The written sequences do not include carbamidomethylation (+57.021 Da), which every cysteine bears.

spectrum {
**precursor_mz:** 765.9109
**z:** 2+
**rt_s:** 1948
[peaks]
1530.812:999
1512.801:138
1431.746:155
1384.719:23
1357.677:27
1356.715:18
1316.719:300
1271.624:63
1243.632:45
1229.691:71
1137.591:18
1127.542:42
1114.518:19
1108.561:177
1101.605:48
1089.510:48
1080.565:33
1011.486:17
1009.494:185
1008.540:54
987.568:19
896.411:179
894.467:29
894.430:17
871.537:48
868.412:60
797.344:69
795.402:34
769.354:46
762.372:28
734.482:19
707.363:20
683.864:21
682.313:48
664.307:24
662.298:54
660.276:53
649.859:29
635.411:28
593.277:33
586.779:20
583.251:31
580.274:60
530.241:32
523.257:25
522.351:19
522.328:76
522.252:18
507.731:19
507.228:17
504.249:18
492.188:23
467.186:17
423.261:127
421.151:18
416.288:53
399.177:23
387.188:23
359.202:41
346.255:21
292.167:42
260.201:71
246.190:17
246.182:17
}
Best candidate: VDSKDDHVIVYLK (confident)
Calculated monoisotopic mass: 1529.8090 Da; Mass error: -1.1 ppm; Precursor neutral mass: 1529.807 Da
Explained peaks: 260.20 -> y(2), 423.26 -> y(3), 522.33 -> y(4), 635.41 -> y(5), 734.48 -> y(6), 871.54 -> y(7), 1101.61 -> y(9), 1229.69 -> y(10), 1316.72 -> y(11), 1431.75 -> y(12), 660.28 -> b(6), 797.34 -> b(7), 399.18 -> b(7)++, 896.41 -> b(8), 1009.49 -> b(9), 1108.56 -> b(10), 1271.62 -> b(11), 1384.72 -> b(12), 649.86 -> y(11)-H2O++, 707.36 -> y(12)-H2O++, 683.86 -> b(12)-H2O++, 868.41 -> a(8), 1080.57 -> a(10), 1243.63 -> a(11), 1356.72 -> a(12), 1530.81 -> precursor, 467.19 -> internal DDHV

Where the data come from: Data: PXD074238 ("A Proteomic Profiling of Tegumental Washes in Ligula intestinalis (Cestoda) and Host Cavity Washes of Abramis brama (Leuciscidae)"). Recorded for this sample: extract: PBS wash with protease inhibitors. Enzyme: trypsin. Tandem mass spectra were obtained on timsTOF Pro.